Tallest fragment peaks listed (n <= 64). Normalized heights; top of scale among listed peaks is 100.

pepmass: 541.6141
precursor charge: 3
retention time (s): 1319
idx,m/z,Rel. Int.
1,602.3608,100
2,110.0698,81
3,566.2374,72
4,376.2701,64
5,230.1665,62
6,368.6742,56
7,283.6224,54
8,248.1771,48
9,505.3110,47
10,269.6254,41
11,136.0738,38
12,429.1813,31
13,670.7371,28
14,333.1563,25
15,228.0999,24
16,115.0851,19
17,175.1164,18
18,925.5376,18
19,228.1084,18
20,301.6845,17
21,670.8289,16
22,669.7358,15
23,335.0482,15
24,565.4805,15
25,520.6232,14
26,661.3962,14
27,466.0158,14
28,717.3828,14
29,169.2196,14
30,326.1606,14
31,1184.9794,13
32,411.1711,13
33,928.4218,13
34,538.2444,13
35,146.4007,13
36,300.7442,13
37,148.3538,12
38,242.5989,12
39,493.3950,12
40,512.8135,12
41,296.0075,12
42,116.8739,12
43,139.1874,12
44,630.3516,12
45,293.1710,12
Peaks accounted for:
m/z 376.2701: y1
m/z 505.3110: y2
m/z 602.3608: y3
m/z 301.6845: y3^2+
m/z 717.3828: y4
m/z 429.1813: b3
m/z 566.2374: b4
m/z 283.6224: b4^2+
m/z 333.1563: b5^2+
m/z 368.6742: b6^2+
m/z 293.1710: y3-NH3^2+
m/z 411.1711: b3-H2O
m/z 538.2444: a4
m/z 110.0698: immonium H
m/z 136.0738: immonium Y
m/z 230.1665: tag ion
Peptide call: HYQHVAAVDPEK(tmt)
How sure: very strong
Other candidates: n/a
Modifications: a TMT 6/10/11-plex tag on K12; Error: -13.0 ppm; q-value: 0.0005; Source protein: Amyloid beta precursor like protein 1 (Aplp1, Q03157); Location: 434-445; Protein's organism: Mus musculus

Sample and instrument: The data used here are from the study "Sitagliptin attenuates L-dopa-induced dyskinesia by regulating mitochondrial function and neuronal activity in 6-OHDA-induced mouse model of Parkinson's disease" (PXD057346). The sample material stems from Mus musculus. Peptides were generated by digestion with trypsin. Instrument used: Orbitrap Exploris 240. Fragmentation used: HCD.